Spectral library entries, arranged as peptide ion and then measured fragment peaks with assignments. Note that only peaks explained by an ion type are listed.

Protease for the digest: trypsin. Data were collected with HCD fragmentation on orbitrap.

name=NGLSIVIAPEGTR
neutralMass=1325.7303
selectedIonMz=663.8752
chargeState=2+
│ m/z │ intensità │ assegnazione │
│ 144.076 │ 16 │ a2 │
│ 172.072 │ 72 │ b2 │
│ 175.118 │ 14 │ y1 │
│ 285.155 │ 88 │ b3 │
│ 333.186 │ 15 │ y3 │
│ 354.176 │ 48 │ b4-H2O │
│ 559.283 │ 22 │ y5 │
│ 630.317 │ 19 │ y6 │
│ 743.402 │ 100 │ y7 │
│ 842.468 │ 92 │ y8 │
│ 955.553 │ 37 │ y9 │
│ 1042.586 │ 69 │ y10 │
Estimated probability: 0.99